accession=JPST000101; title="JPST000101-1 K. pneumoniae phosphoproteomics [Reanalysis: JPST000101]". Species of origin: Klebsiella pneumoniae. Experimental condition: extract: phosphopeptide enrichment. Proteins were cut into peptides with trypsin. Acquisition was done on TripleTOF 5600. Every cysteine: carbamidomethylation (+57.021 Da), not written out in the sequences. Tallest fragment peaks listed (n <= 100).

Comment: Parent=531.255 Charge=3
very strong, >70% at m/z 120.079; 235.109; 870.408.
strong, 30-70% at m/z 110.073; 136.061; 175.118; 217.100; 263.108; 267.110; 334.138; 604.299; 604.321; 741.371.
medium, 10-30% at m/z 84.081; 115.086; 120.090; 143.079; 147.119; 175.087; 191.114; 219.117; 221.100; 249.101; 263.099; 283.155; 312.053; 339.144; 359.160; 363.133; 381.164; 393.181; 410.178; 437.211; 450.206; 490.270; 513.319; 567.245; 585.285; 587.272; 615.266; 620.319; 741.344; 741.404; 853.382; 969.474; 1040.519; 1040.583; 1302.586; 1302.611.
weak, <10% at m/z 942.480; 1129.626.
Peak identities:
- y1, 175.118
- y4, 490.270
- y5, 604.299
- y6, 741.371
- y7, 870.408
- y8, 969.474
- y9, 1040.519
- y11, 1302.611
- b2, 143.079
- y5-NH3, 587.272
- y7-NH3, 853.382
- y10-H2O 2+, 585.285
- a2, 115.086
- int AFD, 334.138
- int HNS, 339.144
- H immonium, 110.073
- F immonium, 120.079
Suggested sequence: AAFDFAVEHNSVER, high
Mods: none
Chemical formula: C70H102N20O23
Calculated mass: 1590.7427 Da
Intensity explained: 43%
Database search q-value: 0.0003
Protein: ATP synthase subunit delta (atpH, A6TG39)
Protein positions: 14-27
Protein's organism: Klebsiella pneumoniae
Precursor neutral mass: 1590.743 Da
Order not shown by the fragments: D4-F5, S11-E13